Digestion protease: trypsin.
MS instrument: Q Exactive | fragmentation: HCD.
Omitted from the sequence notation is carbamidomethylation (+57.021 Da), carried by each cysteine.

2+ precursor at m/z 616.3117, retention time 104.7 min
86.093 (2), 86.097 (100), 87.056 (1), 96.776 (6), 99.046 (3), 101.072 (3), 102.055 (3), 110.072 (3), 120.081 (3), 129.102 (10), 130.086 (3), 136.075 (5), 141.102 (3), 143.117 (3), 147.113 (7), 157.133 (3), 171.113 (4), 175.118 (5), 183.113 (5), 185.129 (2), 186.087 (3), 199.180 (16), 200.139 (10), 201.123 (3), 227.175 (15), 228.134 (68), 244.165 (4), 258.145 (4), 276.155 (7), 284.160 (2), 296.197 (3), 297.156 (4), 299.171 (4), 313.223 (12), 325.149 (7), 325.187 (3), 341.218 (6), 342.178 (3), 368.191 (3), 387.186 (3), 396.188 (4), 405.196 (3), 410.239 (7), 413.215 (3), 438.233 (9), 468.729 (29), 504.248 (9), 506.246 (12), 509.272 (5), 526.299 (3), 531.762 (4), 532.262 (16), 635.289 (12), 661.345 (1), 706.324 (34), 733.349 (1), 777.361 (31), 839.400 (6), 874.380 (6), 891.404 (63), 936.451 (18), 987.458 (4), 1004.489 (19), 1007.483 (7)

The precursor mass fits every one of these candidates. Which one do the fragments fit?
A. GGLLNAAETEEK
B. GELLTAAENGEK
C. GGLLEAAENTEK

Answer: A

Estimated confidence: secure, 99%
Fragment matches:
imm(L/I)	86.097
a2	87.056
imm(E)	102.055
y1-H2O	129.102
y1-NH3	130.086
int. GL-CO	143.117
y1	147.113
int. GL	171.113
int. NA	186.087
int. LL-CO	199.180
a3	200.139
int. LL	227.175
b3	228.134
y2-H2O	258.145
y2	276.155
int. LNA	299.171
a4	313.223
b4	341.218
y3-H2O	387.186
y3	405.196
b5-NH3	438.233
y4	506.246
b6-NH3	509.272
b6	526.299
y5	635.289
y6	706.324
y7	777.361
y8-NH3	874.380
y8	891.404
y9-NH3	987.458
y9	1004.489